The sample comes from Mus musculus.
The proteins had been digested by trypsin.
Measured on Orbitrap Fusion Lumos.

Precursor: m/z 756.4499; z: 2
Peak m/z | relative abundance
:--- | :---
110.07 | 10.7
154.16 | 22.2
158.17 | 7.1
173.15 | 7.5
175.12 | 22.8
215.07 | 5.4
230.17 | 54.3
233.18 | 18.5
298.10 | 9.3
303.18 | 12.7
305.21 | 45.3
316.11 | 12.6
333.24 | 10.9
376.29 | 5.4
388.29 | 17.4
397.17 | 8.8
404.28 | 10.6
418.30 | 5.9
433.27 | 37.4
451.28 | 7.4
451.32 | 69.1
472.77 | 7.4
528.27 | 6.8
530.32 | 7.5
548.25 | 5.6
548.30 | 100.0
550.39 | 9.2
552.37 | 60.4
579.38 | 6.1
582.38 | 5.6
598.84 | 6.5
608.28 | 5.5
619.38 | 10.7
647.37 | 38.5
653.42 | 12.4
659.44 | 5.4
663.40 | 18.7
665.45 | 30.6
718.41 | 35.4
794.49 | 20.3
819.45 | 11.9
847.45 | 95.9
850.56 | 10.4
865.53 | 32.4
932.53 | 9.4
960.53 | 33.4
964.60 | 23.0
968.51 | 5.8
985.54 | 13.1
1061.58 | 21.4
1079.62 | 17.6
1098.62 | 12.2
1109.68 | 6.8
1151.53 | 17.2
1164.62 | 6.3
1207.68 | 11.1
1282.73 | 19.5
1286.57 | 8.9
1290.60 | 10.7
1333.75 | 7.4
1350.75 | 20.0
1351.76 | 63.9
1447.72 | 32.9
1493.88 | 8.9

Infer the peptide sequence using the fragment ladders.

Precursor (2+) at m/z 756.4499: neutral mass 1510.885 Da.

The y ladder begins at 19.018 (water plus a proton) and is read from the C-terminus:
y1 451.32: +432.30 = K(+304.21)
y2 552.37: +101.05 = T
y3 665.45: +113.08 = L/I
y4 794.49: +129.04 = E
y5 865.53: +71.04 = A
y6 964.60: +99.07 = V
y7 1079.62: +115.02 = D
From the last y ion up to MH+: 432.27 = Q with the terminal +304.21

The b ladder begins at 1.007 (a proton) and is read from the N-terminus:
b1 433.27: +432.26 = Q with the terminal +304.21
b2 548.30: +115.03 = D
b3 647.37: +99.07 = V
b4 718.41: +71.04 = A
b5 847.45: +129.04 = E
b6 960.53: +113.08 = L/I
b7 1061.58: +101.05 = T
Between the last b ion and the whole peptide (MH+ - H2O): 432.30 = K(+304.21)

The match is the peptide (tmtpro)-QDVAEITK(tmtpro). Its calculated mass is 1510.885 Da. The ladders do not distinguish L from I.

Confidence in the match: confident
Fragment matches: 548.30 [b2], 847.45 [b5], 451.32 [y1], 552.37 [y2], 305.21 [whole tag], 647.37 [b3], 433.27 [b1], 718.41 [b4], 960.53 [b6], 865.53 [y5], 665.45 [y3], 964.60 [y6], 1061.58 [b7], 794.49 [y4], 1079.62 [y7], 819.45 [a5], 619.38 [a3], 932.53 [a6]